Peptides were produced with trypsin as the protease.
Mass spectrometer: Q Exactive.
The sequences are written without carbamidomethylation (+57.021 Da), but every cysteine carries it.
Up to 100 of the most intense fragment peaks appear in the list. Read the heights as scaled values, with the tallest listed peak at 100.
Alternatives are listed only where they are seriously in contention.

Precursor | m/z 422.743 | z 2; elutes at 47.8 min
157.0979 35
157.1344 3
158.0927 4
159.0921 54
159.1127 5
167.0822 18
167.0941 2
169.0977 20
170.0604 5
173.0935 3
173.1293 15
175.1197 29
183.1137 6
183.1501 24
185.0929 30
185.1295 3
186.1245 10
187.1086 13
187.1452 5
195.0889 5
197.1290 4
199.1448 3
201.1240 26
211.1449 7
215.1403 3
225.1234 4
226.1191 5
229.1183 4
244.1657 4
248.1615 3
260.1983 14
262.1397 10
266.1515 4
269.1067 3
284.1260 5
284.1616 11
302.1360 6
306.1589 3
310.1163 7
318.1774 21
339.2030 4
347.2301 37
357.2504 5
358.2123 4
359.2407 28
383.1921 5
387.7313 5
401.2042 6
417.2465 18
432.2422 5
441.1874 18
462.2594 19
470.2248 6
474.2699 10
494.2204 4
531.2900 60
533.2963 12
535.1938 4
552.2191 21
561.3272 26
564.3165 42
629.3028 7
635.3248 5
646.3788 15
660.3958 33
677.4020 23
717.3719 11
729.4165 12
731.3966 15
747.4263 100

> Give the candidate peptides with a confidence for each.
  PSVVDSLK - 0.99

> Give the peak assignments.
ion	m/z
a2	157.0979
b2-H2O	167.0822
b2	185.0929
y2	260.1983
b3-H2O	266.1515
int(VDS-H2O)	284.1260
b3	284.1616
int(VDS)	302.1360
y3	347.2301
int(SVVD)	401.2042
y4	462.2594
y5	561.3272
y6	660.3958
y7-H2O	729.4165
y7	747.4263

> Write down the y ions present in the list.
y2, y3, y4, y5, y6 and y7.